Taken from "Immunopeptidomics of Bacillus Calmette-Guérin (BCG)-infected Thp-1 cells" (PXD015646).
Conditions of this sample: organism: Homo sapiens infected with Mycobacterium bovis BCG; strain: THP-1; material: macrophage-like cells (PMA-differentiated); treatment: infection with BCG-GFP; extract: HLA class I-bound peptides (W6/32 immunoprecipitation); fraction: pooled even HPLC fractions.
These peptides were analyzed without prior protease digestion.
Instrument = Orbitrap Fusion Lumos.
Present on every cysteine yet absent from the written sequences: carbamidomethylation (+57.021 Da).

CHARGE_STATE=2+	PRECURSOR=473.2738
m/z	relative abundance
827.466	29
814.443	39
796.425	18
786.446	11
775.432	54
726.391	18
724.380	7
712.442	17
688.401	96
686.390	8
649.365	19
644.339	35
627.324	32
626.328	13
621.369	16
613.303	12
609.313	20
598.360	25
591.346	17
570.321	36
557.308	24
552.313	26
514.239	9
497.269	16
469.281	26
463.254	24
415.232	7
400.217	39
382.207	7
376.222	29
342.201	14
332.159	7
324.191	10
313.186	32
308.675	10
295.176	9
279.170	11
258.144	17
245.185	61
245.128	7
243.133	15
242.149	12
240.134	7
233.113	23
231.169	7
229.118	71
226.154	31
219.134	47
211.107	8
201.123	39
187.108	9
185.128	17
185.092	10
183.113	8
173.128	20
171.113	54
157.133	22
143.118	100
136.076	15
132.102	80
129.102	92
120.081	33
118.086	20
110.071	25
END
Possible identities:
* GLSPKSPFL [99%]
Mods: none
Calculated mass: 944.5331 Da
Precursor error: -0.1 ppm
Explained intensity: 54%
Interpreted peaks:
* 132.102 = y1
* 279.170 = y2
* 376.222 = y3
* 463.254 = y4
* 591.346 = y5
* 688.401 = y6
* 775.432 = y7
* 171.113 = b2
* 258.144 = b3
* 242.149 = b5(2+)
* 570.321 = b6
* 814.443 = b8
* 240.134 = b3-18
* 552.313 = b6-18
* 649.365 = b7-18
* 796.425 = b8-18
* 143.118 = a2
* 786.446 = a8
* 173.128 = internal LS-28
* 183.113 = internal LS-18
* 185.092 = internal SP
* 201.123 = internal LS
* 226.154 = internal PK
* 245.128 = internal PF
* 295.176 = internal SPK-18
* 313.186 = internal SPK
* 332.159 = internal SPF
* 400.217 = internal SPKS
* 557.308 = internal PKSPF
* 120.081 = immonium F